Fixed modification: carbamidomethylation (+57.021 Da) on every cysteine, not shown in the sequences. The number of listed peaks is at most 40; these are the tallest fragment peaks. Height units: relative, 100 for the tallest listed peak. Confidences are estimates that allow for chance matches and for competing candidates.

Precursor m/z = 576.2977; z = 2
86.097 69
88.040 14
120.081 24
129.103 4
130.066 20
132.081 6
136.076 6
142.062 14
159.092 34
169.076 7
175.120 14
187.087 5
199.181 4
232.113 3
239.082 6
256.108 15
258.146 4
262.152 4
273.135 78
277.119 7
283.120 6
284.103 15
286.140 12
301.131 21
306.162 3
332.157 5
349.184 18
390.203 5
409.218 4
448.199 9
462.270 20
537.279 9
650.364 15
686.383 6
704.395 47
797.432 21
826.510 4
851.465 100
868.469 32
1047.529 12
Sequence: NWFELISSR (very strong, 99%)
Modifications: none; Matched intensity: 69%; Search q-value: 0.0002; Source protein: Dehydrogenase FUB6 (FUG_LOCUS211466, A0A2H3GU77); Location: 275-283; Organism: Gibberella zeae; Observed mass: 1150.581 Da
Ion assignments: 175.12 (y1) | 262.15 (y2) | 349.18 (y3) | 462.27 (y4) | 704.40 (y6) | 851.47 (y7) | 301.13 (b2) | 448.20 (b3) | 332.16 (y3-17) | 686.38 (y6-18) | 283.12 (b2-18) | 284.10 (b2-17) | 273.14 (a2) | 277.12 (internal FE) | 390.20 (internal FEL) | 86.10 (imm(L/I)) | 120.08 (imm(F)) | 159.09 (imm(W))

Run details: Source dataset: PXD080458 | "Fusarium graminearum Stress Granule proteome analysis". The specimen is from Fusarium graminearum. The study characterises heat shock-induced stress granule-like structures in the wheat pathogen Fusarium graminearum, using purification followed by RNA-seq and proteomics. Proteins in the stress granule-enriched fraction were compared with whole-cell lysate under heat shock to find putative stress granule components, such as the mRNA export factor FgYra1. The sample: extract: stress granule-enriched fraction. The digestion used trypsin. Measurements were performed with Q Exactive as the instrument.